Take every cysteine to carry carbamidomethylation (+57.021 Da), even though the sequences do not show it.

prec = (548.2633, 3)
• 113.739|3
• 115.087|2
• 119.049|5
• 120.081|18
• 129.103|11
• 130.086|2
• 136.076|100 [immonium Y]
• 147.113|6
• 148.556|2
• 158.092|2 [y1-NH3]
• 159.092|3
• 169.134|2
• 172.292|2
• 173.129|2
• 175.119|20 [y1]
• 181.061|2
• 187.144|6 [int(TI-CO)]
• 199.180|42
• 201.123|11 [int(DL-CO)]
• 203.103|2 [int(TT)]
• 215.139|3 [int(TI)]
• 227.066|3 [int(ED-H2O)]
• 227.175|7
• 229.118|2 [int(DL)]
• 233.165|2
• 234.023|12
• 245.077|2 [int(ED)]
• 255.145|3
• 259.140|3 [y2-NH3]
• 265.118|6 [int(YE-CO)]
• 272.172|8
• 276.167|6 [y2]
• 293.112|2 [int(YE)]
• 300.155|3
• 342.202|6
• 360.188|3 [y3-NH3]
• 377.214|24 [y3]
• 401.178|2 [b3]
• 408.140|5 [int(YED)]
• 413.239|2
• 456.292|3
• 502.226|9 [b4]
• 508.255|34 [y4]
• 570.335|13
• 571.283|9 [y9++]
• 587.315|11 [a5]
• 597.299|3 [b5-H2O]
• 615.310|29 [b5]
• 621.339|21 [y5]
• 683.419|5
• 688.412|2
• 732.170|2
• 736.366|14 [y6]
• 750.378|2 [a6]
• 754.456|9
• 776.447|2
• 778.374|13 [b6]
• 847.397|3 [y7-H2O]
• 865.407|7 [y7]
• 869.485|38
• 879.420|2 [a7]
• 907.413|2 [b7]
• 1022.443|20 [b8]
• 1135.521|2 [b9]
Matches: {"ERDTIYEDLMTTR": 0.98}
Modifications: none
Formula: C68H111N19O26S
Theoretical neutral mass: 1641.7668 Da
Bond coverage: 10 of 12
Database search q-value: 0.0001
Measured neutral mass: 1641.768 Da
Order not fixed by the main ion series: E1-D3

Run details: Digestion: trypsin. Acquired on Q Exactive.